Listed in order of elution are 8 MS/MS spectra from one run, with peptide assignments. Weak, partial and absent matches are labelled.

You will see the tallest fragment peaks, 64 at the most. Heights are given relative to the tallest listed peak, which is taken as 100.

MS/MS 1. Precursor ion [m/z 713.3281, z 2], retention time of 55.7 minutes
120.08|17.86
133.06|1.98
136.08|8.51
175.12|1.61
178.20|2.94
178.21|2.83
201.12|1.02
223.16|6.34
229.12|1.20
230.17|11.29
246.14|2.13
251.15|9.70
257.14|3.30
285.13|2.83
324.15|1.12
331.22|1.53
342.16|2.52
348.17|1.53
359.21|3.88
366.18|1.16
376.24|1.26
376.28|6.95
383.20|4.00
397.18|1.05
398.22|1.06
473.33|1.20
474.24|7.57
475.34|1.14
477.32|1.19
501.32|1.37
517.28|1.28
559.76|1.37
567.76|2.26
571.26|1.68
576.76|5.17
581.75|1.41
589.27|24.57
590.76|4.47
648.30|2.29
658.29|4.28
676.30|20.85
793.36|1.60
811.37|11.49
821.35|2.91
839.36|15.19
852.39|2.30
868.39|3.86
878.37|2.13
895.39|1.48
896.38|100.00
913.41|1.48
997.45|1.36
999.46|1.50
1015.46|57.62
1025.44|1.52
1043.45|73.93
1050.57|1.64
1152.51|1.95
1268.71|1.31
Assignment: [TMT6plex]-EDDSYGFHLN (99%)
Peaks accounted for: 120.08 F immonium | 133.06 y1 | 136.08 Y immonium | 223.16 HL-CO internal | 229.12 y2-NH3 | 230.17 intact tag | 246.14 y2 | 251.15 HL internal | 257.14 FH-CO internal | 285.13 FH internal | 331.22 a1 | 342.16 GFH internal | 359.21 b1 | 366.18 y3-NH3 | 383.20 y3 | 398.22 FHL internal | 474.24 b2 | 571.26 b3-H2O | 581.75 b8-H2O++ | 589.27 b3 | 590.76 b8++ | 648.30 a4 | 658.29 b4-H2O | 676.30 b4 | 811.37 a5 | 821.35 b5-H2O | 839.36 b5 | 868.39 a6 | 878.37 b6-H2O | 896.38 b6 | 1015.46 a7 | 1025.44 b7-H2O | 1043.45 b7

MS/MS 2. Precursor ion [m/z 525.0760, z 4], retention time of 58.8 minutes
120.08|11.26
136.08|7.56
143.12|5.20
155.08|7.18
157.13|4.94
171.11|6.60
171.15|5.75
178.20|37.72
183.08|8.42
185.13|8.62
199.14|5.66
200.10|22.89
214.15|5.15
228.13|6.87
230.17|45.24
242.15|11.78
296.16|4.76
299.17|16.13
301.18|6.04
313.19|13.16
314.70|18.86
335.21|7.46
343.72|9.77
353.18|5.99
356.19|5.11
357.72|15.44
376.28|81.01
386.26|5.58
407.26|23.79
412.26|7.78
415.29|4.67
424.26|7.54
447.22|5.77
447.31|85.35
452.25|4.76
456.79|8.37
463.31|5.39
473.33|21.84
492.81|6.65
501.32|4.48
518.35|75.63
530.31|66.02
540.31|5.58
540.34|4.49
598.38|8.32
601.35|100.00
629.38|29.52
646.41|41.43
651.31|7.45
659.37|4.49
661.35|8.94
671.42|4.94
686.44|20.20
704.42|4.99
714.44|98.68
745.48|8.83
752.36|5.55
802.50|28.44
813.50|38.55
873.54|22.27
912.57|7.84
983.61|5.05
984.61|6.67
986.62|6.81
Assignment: K[TMT6plex]GDALVVAQLAGVQAAK[TMT6plex] (95%)
Peaks accounted for: 143.12 VA-CO internal | 157.13 AL-CO internal | 171.11 VA internal | 185.13 AL internal | 199.14 b2-H2O++ | 200.10 AQ internal | 214.15 QL-CO internal | 228.13 VQ internal | 230.17 intact tag | 242.15 QL internal | 299.17 VAQ internal | 301.18 b4++ | 313.19 AQL internal | 356.19 AGVQ internal | 357.72 b5++ | 376.28 y1 | 407.26 b6++ | 412.26 VAQL internal | 415.29 b2 | 447.31 y2 | 456.79 b7++ | 518.35 y3 | 530.31 b3 | 601.35 b4 | 629.38 y4-NH3 | 646.41 y4 | 686.44 a5 | 714.44 b5 | 745.48 y5 | 802.50 y6 | 813.50 b6 | 873.54 y7 | 912.57 b7 | 983.61 b8 | 986.62 y8

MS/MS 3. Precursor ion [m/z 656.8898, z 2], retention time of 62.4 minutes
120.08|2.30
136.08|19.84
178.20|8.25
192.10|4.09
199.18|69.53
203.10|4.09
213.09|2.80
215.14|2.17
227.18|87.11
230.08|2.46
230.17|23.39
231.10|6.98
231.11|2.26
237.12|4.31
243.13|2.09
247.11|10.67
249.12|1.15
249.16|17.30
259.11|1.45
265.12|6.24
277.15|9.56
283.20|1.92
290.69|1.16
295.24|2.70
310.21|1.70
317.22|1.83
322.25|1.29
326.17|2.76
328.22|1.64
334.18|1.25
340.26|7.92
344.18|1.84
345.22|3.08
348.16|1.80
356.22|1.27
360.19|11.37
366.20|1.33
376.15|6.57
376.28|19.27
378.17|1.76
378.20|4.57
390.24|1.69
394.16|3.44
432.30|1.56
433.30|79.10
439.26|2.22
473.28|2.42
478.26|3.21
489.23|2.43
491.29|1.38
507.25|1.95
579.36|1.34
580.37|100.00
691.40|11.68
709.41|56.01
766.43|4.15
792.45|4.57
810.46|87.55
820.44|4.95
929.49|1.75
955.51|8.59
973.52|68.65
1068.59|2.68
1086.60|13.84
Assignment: LLIYTEFGK[TMT6plex] (99%)
Peaks accounted for: 120.08 F immonium | 136.08 Y immonium | 199.18 a2 | 203.10 TE-CO internal | 213.09 TE-H2O internal | 227.18 b2 | 230.17 intact tag | 231.10 TE internal | 237.12 YT-CO internal | 247.11 YT-H2O internal | 249.16 IY-CO internal | 265.12 YT internal | 277.15 IY internal | 322.25 b3-H2O | 340.26 b3 | 360.19 IYT-H2O internal | 376.15 YTE-H2O internal | 376.28 y1 | 378.17 TEF internal | 378.20 IYT internal | 390.24 LIY internal | 394.16 YTE internal | 433.30 y2 | 478.26 y6-H2O++ | 491.29 LIYT internal | 507.25 IYTE internal | 580.37 y3 | 691.40 y4-H2O | 709.41 y4 | 792.45 y5-H2O | 810.46 y5 | 955.51 y6-H2O | 973.52 y6 | 1068.59 y7-H2O | 1086.60 y7

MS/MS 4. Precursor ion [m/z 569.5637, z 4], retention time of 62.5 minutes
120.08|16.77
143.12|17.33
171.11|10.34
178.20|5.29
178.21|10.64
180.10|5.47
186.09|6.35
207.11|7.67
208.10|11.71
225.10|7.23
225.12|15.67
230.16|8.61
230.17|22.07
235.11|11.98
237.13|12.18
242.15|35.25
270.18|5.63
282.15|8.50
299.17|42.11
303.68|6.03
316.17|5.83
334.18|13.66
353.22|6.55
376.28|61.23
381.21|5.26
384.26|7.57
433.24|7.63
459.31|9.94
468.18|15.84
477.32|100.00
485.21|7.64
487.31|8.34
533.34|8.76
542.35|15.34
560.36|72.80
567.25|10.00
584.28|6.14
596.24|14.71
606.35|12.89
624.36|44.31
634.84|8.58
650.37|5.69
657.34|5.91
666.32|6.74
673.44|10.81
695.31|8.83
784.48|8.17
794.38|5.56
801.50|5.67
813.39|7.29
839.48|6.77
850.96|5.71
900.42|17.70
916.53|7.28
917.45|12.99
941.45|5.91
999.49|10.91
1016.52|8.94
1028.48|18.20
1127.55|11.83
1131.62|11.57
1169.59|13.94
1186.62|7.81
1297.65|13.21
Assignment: LQGLVSFVVHSQDQIM[Oxidation]TK[TMT6plex] (90%)
Peaks accounted for: 120.08 F immonium | 225.12 b2-NH3 | 230.16 y2-H2O++ | 230.17 intact tag | 242.15 b2 | 270.18 GLV internal | 282.15 b3-NH3 | 299.17 b3 | 303.68 y3-H2O++ | 316.17 VSF-H2O internal | 334.18 VSF internal | 376.28 y1 | 433.24 VSFV internal | 459.31 y2-H2O | 468.18 HSQD internal | 477.32 y2 | 560.36 y3-CH4SO | 606.35 y3-H2O | 624.36 y3 | 673.44 y4-CH4SO | 801.50 y5-CH4SO | 916.53 y6-CH4SO | 1131.62 y8-CH4SO

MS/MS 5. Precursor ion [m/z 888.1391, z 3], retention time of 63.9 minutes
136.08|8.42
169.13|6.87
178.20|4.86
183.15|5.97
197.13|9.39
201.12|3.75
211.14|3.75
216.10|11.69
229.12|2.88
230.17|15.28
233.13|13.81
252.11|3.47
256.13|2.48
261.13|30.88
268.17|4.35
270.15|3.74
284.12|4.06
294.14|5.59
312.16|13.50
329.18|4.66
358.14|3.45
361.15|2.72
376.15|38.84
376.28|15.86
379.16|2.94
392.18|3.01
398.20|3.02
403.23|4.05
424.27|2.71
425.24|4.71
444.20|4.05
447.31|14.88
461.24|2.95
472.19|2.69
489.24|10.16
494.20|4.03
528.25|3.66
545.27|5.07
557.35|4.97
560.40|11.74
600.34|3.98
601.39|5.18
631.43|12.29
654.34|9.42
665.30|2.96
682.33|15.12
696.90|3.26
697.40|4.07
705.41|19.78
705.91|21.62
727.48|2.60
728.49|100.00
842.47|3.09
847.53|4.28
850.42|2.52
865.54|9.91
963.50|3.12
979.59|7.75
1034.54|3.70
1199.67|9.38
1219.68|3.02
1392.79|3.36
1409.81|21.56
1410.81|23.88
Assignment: M[Oxidation]LDLYSQISSVPIGYNHPALAK[TMT6plex] (99%)
Peaks accounted for: 136.08 Y immonium | 183.15 PI-CO internal | 197.13 b2-CH4SO | 201.12 IS internal | 211.14 PI internal | 216.10 SQ internal | 229.12 LD internal | 230.17 intact tag | 233.13 a2 | 252.11 NH internal | 261.13 b2 | 268.17 PIG internal | 312.16 b3-CH4SO | 329.18 SQI internal | 358.14 b3-H2O | 361.15 YSQ-H2O internal | 376.15 b3 | 376.28 y1 | 379.16 YSQ internal | 392.18 DLY internal | 425.24 b4-CH4SO | 447.31 y2 | 461.24 a4 | 472.19 GYNH internal | 489.24 b4 | 545.27 PIGYN internal | 560.40 y3 | 600.34 y9++ | 631.43 y4 | 682.33 PIGYNH internal | 696.90 y11-NH3++ | 697.40 y11-NH3++ isotope | 705.41 y11++ | 705.91 y11++ isotope | 728.49 y5 | 865.54 y6 | 979.59 y7 | 1199.67 y9 | 1392.79 y11-NH3 | 1409.81 y11 | 1410.81 y11 isotope

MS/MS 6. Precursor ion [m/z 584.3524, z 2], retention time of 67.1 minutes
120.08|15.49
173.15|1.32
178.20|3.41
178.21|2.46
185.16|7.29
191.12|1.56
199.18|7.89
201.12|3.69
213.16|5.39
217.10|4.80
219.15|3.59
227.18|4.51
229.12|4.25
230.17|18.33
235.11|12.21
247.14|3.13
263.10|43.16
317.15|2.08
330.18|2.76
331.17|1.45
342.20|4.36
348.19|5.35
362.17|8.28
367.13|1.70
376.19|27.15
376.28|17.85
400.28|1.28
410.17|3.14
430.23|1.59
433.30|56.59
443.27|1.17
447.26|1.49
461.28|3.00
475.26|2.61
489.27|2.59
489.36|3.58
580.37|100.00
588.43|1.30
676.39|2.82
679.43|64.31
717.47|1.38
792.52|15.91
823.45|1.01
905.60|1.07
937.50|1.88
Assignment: FDIIVFGK[TMT6plex] (99%)
Peaks accounted for: 120.08 F immonium | 185.16 IV-CO internal | 199.18 II-CO internal | 201.12 DI-CO internal | 213.16 IV internal | 219.15 VF-CO internal | 227.18 II internal | 229.12 DI internal | 230.17 intact tag | 235.11 a2 | 247.14 VF internal | 263.10 b2 | 342.20 DII internal | 348.19 a3 | 376.19 b3 | 376.28 y1 | 433.30 y2 | 461.28 a4 | 489.27 b4 | 580.37 y3 | 679.43 y4 | 792.52 y5 | 905.60 y6

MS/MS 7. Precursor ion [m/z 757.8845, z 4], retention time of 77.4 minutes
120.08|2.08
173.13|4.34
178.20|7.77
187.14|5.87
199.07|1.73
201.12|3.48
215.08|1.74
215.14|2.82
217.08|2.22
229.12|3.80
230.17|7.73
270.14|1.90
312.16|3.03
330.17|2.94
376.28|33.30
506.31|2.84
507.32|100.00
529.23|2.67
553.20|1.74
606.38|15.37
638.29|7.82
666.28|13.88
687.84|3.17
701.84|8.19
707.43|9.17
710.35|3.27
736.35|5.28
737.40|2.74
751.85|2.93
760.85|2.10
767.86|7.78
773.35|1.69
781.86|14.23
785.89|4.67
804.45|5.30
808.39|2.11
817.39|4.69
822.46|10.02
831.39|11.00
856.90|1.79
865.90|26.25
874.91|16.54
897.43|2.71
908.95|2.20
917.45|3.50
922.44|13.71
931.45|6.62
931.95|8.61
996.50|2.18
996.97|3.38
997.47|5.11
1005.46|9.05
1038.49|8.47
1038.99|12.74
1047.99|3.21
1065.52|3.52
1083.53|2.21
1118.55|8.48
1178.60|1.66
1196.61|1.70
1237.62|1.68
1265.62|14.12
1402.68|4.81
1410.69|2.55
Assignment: LDGQDHPLEIFHC[Carbamidomethyl]VSLMTLDTVMK[TMT6plex] (99%)
Peaks accounted for: 120.08 F immonium | 187.14 TL-CO internal | 199.07 DT-H2O internal | 201.12 a2 | 215.14 TL internal | 217.08 DT internal | 229.12 b2 | 230.17 intact tag | 312.16 TLD-H2O internal | 330.17 TLD internal | 376.28 y1 | 507.32 y2 | 529.23 b5 | 606.38 y3 | 638.29 a6 | 666.28 b6 | 701.84 b12++ | 707.43 y4 | 736.35 b19+++ | 737.40 PLEIFH internal | 773.35 b13-NH3++ | 781.86 b13++ | 804.45 y5-H2O | 808.39 b21+++ | 822.46 y5 | 831.39 b14++ | 865.90 b15-H2O++ | 874.91 b15++ | 922.44 b16-H2O++ | 931.45 b16++ | 931.95 b16++ isotope | 996.97 b17++ | 997.47 b17++ isotope | 1005.46 b9 | 1038.49 b18-H2O++ | 1038.99 b18-NH3++ | 1118.55 b10 | 1237.62 a11 | 1265.62 b11 | 1402.68 b12

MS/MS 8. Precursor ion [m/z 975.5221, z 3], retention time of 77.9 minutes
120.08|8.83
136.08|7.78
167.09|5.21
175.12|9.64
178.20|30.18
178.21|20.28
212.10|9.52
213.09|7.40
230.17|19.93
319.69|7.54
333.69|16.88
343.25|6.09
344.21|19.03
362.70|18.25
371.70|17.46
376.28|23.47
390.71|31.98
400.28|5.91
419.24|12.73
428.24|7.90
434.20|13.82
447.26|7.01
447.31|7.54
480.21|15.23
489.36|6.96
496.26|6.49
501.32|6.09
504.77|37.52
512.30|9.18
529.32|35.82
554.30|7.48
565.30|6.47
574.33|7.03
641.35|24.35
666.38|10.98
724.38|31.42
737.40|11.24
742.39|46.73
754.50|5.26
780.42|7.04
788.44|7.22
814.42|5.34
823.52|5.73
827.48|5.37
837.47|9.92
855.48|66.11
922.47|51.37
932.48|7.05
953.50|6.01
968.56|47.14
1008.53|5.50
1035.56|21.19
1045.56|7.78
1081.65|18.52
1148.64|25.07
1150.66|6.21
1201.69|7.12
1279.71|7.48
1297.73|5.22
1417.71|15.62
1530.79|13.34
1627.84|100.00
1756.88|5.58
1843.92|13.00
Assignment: [TMT6plex]-NPAETLLLSEPLN[Ammonia-loss]GDLLGQYSQLAR (70%)
Peaks accounted for: 136.08 Y immonium | 175.12 y1 | 230.17 intact tag | 344.21 b1 | 480.21 PLN[Ammonia-loss]GD internal | 512.30 b3 | 574.33 y5 | 641.35 b4 | 724.38 b5-H2O | 737.40 y6 | 742.39 b5 | 814.42 y15++ | 827.48 a6 | 837.47 b6-H2O | 855.48 b6 | 922.47 y8 | 968.56 b7 | 1035.56 y9 | 1081.65 b8 | 1148.64 y10 | 1150.66 b9-H2O | 1279.71 b10-H2O | 1297.73 b10 | 1417.71 y13 | 1530.79 y14 | 1627.84 y15 | 1756.88 y16 | 1843.92 y17

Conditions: Sample source (organism): Mus musculus. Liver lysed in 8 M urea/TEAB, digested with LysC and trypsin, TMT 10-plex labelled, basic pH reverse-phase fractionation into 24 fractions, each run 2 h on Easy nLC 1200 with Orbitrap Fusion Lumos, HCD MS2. Recorded for this sample: run type: fraction series; material: liver; genotype: Hlcs floxed; time: 24 h fasted; tmt mix: eGFP-injected control and iCre-injected Hlcs liver knockout; fraction: 8. The peptides come from proteins digested with trypsin. Mass spectrometer: Orbitrap Fusion Lumos. Fragmentation method: HCD.